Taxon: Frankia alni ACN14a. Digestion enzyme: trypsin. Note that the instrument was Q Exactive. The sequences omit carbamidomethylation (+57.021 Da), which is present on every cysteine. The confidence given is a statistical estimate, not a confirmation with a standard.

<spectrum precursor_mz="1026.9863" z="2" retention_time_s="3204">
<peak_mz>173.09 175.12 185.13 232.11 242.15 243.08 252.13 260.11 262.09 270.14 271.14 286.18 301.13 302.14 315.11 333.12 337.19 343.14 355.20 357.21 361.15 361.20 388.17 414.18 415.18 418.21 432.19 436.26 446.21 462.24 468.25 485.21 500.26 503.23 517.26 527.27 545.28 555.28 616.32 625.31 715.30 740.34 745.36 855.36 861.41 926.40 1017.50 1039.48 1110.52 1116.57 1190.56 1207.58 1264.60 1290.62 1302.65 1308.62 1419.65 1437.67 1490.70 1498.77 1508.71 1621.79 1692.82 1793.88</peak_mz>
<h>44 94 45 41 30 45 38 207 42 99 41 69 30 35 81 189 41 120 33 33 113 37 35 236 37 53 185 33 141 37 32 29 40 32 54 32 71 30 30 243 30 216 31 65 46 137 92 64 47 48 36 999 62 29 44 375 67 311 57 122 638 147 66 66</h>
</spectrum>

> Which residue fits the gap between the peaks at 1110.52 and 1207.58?
Observed difference: 97.06. Matching residue: proline (P). Residue mass: 97.05.

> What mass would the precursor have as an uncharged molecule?
It is 2051.958 Da, since (m/z − 1.00728) × 2 gives that value.

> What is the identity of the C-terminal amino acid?
It is arginine (R).

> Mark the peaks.
173.09 → internal TA
175.12 → y1
185.13 → internal AI
232.11 → a2
252.13 → internal TPA-H2O
260.11 → b2
262.09 → internal CT
270.14 → internal TPA
286.18 → internal TAI
302.14 → internal AET
315.11 → internal CTA-H2O
333.12 → internal CTA
343.14 → b3-H2O
357.21 → internal TAIA
361.15 → b3
361.20 → y2
414.18 → b4-H2O
432.19 → b4
446.21 → internal CTAI
462.24 → y3
468.25 → internal PALAD
527.27 → b5-H2O
545.28 → b5
625.31 → y4
740.34 → y5
745.36 → b7
855.36 → y6
926.40 → y7
1039.48 → y8
1110.52 → y9
1190.56 → y10-NH3
1207.58 → y10
1308.62 → y11
1419.65 → y12-H2O
1437.67 → y12
1490.70 → y13-H2O
1508.71 → y13
1621.79 → y14
1692.82 → y15
1793.88 → y16

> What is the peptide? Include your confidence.
VCTAIAETPALADDYTWR
Estimated confidence: 99%

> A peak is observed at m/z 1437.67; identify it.
Identity of m/z 1437.67: y12 - the last 12 residues (ETPALADDYTWR), charge 1+.